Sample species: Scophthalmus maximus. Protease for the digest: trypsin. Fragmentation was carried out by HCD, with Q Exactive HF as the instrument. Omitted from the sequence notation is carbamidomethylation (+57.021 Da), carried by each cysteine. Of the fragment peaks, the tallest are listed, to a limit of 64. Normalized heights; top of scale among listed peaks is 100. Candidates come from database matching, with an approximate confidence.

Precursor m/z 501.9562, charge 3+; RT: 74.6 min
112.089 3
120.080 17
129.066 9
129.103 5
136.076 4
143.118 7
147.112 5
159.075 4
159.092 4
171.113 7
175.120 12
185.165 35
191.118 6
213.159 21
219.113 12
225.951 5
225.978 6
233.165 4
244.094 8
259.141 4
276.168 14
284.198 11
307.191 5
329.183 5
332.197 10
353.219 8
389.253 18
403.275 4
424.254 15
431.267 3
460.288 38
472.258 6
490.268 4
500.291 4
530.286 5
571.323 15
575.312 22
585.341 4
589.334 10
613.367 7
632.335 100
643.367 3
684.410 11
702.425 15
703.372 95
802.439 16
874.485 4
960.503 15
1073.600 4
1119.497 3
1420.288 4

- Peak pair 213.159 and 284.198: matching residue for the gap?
  Between the peaks lies a gap of 71.039, matching alanine (A), for which the residue mass is 71.037.

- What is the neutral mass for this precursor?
  The expression (m/z − 1.00728) × 3 evaluates to 1502.847 Da.

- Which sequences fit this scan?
  #1 VLAFLSAVAGDALTR [high, 99%]

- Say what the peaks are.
  120.080: F immonium
129.066: int AG
143.118: int AV-CO
159.075: int SA
171.113: int AV
175.120: y1
185.165: a2
191.118: int AF-CO
213.159: b2
219.113: int AF
244.094: int AGD
259.141: y2-NH3
276.168: y2
284.198: b3
329.183: int SAVA
332.197: int LAF
389.253: y3
431.267: b4
460.288: y4
575.312: y5
613.367: b6-H2O
632.335: y6
684.410: b7-H2O
702.425: b7
703.372: y7
802.439: y8
960.503: y10
1073.600: y11

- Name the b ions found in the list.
  b2, b3, b4 and b7.